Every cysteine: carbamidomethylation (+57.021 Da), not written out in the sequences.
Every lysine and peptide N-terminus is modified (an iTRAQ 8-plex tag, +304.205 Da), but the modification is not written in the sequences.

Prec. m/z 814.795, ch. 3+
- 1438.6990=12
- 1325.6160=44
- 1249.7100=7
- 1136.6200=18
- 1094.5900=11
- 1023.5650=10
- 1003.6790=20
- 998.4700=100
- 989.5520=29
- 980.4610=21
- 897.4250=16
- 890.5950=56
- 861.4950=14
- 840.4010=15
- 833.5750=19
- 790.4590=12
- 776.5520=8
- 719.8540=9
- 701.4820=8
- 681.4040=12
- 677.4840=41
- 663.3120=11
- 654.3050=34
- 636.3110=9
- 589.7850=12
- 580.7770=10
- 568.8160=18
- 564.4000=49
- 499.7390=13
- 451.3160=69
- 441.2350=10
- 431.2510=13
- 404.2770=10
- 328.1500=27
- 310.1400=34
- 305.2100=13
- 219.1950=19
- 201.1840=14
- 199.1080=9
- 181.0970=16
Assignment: VTGDLAQFLVANDLTEK
Confidence: secure, 99%
Other candidates: none
Calculated mass: 2441.3627 Da
Backbone bonds with an ion: 10 of 16
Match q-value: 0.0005
From protein: Lipoyl-binding domain-containing protein (PTTT1_LOCUS31707, A0A8J9SCE2)
Precursor neutral mass: 2441.363 Da
Residues the ladder does not order: T2-L5, N12-L14, T15-E16
Fragment ions:
451.3160	y1
681.4040	y3
1023.5650	y6
1094.5900	y7
404.2770	b1
790.4590	b5
861.4950	b6
989.5520	b7
1136.6200	b8
1249.7100	b9
305.2100	whole tag

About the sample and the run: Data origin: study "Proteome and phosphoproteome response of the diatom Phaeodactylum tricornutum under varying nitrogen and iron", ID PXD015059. Material from Phaeodactylum tricornutum was analysed. Experimental condition: material: cells. For digestion, trypsin was used. Measurements were performed with LTQ Orbitrap Velos as the instrument.